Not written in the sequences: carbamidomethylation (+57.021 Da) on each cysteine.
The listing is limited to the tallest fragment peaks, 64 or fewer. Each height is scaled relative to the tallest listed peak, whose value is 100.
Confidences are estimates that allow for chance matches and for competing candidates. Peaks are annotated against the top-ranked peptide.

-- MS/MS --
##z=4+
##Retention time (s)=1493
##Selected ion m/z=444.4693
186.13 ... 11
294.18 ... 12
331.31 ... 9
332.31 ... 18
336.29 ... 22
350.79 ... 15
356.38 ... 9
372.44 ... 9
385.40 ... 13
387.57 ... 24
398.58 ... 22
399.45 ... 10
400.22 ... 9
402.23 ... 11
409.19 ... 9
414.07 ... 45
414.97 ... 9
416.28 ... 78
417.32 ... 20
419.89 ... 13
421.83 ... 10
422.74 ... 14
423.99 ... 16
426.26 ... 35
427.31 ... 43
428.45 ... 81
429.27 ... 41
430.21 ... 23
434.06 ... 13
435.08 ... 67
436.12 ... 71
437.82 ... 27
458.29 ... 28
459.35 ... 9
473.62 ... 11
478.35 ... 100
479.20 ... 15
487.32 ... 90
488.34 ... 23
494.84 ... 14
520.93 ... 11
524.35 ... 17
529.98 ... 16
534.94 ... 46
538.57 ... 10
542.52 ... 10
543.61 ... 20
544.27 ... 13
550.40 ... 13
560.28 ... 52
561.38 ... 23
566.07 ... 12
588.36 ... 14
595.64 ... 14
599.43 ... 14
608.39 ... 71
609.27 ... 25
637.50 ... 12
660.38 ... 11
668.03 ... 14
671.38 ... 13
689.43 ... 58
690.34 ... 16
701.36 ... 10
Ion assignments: 487.32 [b8^2]; 608.39 [b10^2]; 689.43 [y6]; 560.28 [y5]; 561.38 [y5 13C]; 332.31 [y3]; 690.34 [y6 13C]; 350.79 [b6^2]; 668.03 [y12^2]; 294.18 [b2]; 538.57 [y9^2]
Likeliest peptide: RHM[Oxidation]GSDWSIEIDGKK [0.99]
Chemical formula: C75H119N23O25S
Calculated mass: 1773.8468 Da
Mass error: +0.7 ppm
Explained intensity: 24%
Backbone bonds with an ion: 7 of 14
From protein: Chaperone protein DnaK (dnaK, P9WMJ9)
Protein's organism: Mycobacterium tuberculosis
Neutral mass: 1773.848 Da

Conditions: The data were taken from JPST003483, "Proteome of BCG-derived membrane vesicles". Organism of origin: Mycobacterium tuberculosis variant bovis BCG. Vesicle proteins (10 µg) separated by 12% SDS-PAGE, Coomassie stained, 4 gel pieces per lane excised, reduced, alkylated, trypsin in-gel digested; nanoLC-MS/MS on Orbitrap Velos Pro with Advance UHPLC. Conditions of this sample: strain: BCG; material: membrane vesicles; extract: SDS-PAGE in-gel tryptic digest. Protease for the digest: trypsin. Spectra were acquired on LTQ Orbitrap Velos Pro. The fragment scans are low resolution (about ±0.5 m/z).